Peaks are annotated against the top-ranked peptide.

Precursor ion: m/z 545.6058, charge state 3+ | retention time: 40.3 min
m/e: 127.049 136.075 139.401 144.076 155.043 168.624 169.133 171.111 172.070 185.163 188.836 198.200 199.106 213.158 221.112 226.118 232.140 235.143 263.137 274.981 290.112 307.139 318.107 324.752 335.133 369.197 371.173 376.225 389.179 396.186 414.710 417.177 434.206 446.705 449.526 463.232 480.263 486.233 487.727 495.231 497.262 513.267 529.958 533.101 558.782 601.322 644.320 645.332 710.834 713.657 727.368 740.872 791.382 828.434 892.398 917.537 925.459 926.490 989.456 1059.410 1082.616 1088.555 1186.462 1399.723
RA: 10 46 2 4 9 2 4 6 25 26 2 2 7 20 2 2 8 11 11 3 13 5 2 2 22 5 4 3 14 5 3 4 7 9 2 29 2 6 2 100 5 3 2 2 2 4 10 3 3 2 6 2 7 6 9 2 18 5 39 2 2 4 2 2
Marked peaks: 136.075 [Imm-Y], 144.076 [a2], 155.043 [b2-17], 171.111 [int(PT-28)], 172.070 [b2], 185.163 [int(VL-28)], 199.106 [int(PT)], 213.158 [int(VL)], 232.140 [y2], 235.143 [int(YV-28)], 263.137 [int(YV)], 307.139 [a3], 318.107 [b3-17], 335.133 [b3], 369.197 [y3], 396.186 [y6^2], 417.177 [b4-17], 434.206 [b4], 446.705 [y7^2], 463.232 [y8-64^2], 486.233 [y8-18^2], 495.231 [y8^2], 497.262 [y4], 644.320 [y5], 892.398 [y7], 925.459 [y8-64], 989.456 [y8]
Putative peptide: GNYVLVPTM[Oxidation]FQHGR
Match confidence: almost certain
Calculated monoisotopic mass: 1633.8035 Da
Mass error: -4.8 ppm
Observed mass: 1633.796 Da

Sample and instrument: The sample under study is from Homo sapiens. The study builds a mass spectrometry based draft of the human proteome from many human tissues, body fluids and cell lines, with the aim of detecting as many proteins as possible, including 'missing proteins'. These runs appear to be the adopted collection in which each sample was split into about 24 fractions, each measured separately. Digestion of the proteins employed trypsin. The method of fragmentation was HCD.